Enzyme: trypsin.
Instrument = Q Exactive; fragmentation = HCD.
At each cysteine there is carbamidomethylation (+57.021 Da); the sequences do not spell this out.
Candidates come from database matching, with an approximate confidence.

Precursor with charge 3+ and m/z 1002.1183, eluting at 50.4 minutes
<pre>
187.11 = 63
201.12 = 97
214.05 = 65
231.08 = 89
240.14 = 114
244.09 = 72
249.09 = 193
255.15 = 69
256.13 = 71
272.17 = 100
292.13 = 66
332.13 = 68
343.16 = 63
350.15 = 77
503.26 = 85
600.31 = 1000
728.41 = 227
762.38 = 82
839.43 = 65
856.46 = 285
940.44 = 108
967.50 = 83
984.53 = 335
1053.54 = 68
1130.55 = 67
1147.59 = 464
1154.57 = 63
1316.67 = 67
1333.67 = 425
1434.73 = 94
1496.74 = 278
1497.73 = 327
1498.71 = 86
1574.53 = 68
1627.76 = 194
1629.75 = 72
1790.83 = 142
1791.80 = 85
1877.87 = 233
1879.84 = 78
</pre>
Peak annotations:
272.17: y2
503.26: y5
600.31: y6
728.41: y7
856.46: y8
984.53: y9
1147.59: y10
1333.67: y11
1496.74: y12
1627.76: y13
1790.83: y14
1877.87: y15
201.12: b2
255.15: y2-17
839.43: y8-17
967.50: y9-17
1130.55: y10-17
187.11: int SV
231.08: int TM[Oxidation]-18
249.09: int TM[Oxidation]
292.13: int YQ
Best match: VTM[Oxidation]TCSASSSVSYMYWYQQKPGSSPR (99%)
Molecular formula: C129H194N34O43S3
Theoretical neutral mass: 3003.3201 Da
Matched intensity: 73%
Bonds covered: 13 of 25